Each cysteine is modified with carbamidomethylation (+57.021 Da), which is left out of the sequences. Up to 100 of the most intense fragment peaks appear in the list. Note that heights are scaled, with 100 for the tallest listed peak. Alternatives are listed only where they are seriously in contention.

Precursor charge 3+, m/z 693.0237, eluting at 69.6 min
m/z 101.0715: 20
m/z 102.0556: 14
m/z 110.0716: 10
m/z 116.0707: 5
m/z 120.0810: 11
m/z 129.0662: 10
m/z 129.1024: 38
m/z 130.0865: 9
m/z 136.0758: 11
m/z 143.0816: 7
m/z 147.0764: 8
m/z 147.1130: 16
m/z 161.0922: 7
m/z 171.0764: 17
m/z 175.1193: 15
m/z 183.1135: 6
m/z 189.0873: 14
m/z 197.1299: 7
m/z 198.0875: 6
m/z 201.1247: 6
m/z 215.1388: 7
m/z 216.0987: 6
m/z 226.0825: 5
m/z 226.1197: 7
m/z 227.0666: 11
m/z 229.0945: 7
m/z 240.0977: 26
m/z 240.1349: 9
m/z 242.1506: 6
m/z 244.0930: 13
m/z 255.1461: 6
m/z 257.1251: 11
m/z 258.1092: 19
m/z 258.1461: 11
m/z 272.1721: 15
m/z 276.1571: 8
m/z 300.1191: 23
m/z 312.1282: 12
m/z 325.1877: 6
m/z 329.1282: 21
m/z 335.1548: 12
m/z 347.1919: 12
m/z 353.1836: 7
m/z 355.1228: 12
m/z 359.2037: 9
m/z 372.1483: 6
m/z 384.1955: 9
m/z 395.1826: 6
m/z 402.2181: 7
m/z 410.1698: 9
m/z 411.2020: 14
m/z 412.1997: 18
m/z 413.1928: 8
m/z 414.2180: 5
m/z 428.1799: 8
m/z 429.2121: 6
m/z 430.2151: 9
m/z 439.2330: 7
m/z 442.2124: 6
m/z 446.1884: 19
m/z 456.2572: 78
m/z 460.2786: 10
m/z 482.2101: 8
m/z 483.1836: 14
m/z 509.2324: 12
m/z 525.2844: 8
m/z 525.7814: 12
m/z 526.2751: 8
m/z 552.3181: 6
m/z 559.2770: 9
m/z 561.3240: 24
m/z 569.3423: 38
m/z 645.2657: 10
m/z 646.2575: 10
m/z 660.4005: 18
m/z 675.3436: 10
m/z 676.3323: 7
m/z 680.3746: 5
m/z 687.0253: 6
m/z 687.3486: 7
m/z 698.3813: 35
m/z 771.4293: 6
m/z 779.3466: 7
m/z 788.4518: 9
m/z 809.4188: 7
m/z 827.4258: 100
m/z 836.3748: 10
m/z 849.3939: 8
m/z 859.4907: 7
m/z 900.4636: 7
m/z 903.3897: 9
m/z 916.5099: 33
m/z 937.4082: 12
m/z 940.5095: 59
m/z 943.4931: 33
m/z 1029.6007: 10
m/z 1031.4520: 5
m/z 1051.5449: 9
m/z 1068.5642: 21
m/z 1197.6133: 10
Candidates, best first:
- QDQQYKEQLGAQVTLAEK	99%
Mods: none
Molecular formula: C89H145N25O32
Monoisotopic mass: 2076.0487 Da
Bonds covered: 12 of 17
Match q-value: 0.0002
Protein match: Dolichyl-diphosphooligosaccharide--protein glycosyltransferase subunit 1 (DPMN_005286, A0A9D4MRV9)
Position in protein: 552-569
Measured neutral mass: 2076.049 Da
Residues whose order the peaks leave open: Q1-D2, Q4-Q8
Ions assigned: 147.1130 = y1+, 276.1571 = y2+, 347.1919 = y3+, 460.2786 = y4+, 561.3240 = y5+, 660.4005 = y6+, 788.4518 = y7+, 859.4907 = y8+, 916.5099 = y9+, 1029.6007 = y10+, 244.0930 = b2+, 372.1483 = b3+, 129.1024 = y1-H2O+, 130.0865 = y1-NH3+, 258.1461 = y2-H2O+, 771.4293 = y7-NH3+, 226.0825 = b2-H2O+, 227.0666 = b2-NH3+, 355.1228 = b3-NH3+, 483.1836 = b4-NH3+, 645.2657 = b5-H2O+, 646.2575 = b5-NH3+, 903.3897 = b7-NH3+, 1031.4520 = b8-NH3+, 101.0715 = a1+, 216.0987 = a2+, 687.0253 = prec-H2O+++, 687.3486 = prec-NH3+++, 242.1506 = internal-LGA, 257.1251 = internal-GAQ, 102.0556 = imm(E), 136.0758 = imm(Y)
Looks chimeric with: STEQIEELPSPR (2+, m/z 693.35): 175.1193 = y1+, 189.0873 = b2+, 272.1721 = y2+, 359.2037 = y3+, 446.1884 = b4+, 456.2572 = y4+, 559.2770 = b5+, 569.3423 = y5+, 698.3813 = y6+, 827.4258 = y7+, 940.5095 = y8+, 1068.5642 = y9+, 1197.6133 = y10+

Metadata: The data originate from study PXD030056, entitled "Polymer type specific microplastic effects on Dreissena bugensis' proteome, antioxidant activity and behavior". Sample origin: Dreissena rostriformis bugensis. Protease: trypsin. Source instrument: Q Exactive HF-X.